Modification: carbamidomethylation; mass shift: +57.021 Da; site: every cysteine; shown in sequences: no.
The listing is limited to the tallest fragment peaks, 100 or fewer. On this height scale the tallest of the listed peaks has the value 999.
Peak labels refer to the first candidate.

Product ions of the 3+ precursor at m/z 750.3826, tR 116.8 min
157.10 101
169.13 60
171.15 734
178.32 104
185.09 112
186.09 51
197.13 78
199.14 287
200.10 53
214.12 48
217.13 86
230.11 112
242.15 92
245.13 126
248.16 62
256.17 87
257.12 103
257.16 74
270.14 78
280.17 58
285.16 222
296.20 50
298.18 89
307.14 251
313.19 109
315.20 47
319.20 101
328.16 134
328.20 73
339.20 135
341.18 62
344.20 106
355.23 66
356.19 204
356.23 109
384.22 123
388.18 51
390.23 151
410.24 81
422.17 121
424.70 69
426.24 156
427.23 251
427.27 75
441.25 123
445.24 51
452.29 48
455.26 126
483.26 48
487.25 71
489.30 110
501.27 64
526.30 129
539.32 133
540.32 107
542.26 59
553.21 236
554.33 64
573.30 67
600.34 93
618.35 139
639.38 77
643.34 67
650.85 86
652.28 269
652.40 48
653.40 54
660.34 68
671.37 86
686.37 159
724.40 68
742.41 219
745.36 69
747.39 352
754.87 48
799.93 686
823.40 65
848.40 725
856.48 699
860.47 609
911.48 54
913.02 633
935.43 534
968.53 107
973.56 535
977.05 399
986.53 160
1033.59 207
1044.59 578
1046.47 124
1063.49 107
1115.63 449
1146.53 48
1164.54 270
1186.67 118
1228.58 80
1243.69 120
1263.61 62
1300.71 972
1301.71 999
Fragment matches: 307.14 y2, 422.17 y3, 553.21 y4, 652.28 y5, 848.40 y7, 424.70 y7²⁺, 935.43 y8, 1063.49 y9, 1164.54 y10, 1263.61 y11, 487.25 b5, 600.34 b6, 671.37 b7, 742.41 b8, 986.53 b10, 1046.47 y9-NH3, 1146.53 y10-H2O, 745.36 y13-H2O²⁺, 270.14 b3-H2O, 341.18 b4-H2O, 724.40 b8-H2O, 256.17 int. IAA, 296.20 int. PVV, 313.19 int. AQI, 344.20 int. PFV, 384.22 int. AQIA, 388.18 int. STAQ, 445.24 int. PFVT, 542.26 int. PVVMD, 573.30 int. PFVTQ, 660.34 int. PFVTQS
Suggested sequence: VSTAQIAAPFVTQSPVVMDCK
Confidence: very strong
Matched intensity: 25%
Bonds covered: 13 of 20
Observed mass: 2248.126 Da
Stretches of unproven order: V1-Q5, P9-F10, P15-V16, C20-K21

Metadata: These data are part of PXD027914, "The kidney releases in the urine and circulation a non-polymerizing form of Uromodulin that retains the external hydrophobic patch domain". The sample: organism: Homo sapiens; method: Orbitrap Fusion Lumos, trypsin digest, EThcD. The protein sample was treated with trypsin for digestion. Note that fragmentation was by HCD.